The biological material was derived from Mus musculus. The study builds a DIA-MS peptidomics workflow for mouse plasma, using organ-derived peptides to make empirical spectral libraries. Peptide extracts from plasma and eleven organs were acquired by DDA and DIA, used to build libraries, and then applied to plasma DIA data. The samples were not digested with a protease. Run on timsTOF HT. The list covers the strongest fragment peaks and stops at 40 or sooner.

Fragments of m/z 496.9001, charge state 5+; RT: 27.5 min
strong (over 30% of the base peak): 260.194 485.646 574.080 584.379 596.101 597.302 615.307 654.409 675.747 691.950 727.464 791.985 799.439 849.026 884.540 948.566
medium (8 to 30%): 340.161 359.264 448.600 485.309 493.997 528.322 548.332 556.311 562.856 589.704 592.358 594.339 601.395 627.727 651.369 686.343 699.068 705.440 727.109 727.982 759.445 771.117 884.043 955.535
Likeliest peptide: VANTAKEALEAAKRLNAKEIVLK [0.90]
Formula: C109H194N32O33 | Theoretical neutral mass: 2479.4486 Da | Share of listed intensity explained: 42%
What each peak is: {"y2 +LK": 260.194, "y3 +V": 359.264, "y5 +EI": 601.395, "y12(2+)": 691.950, "y13(2+) +A": 727.464, "y13(3+)": 485.309, "y14(2+) +E": 791.985, "y14(3+)": 528.322, "y16(2+) +AL": 884.043, "y16(3+)": 589.704, "y17(2+) +E": 948.566, "y13(3+)+i": 485.646, "y16(2+)+i": 884.540}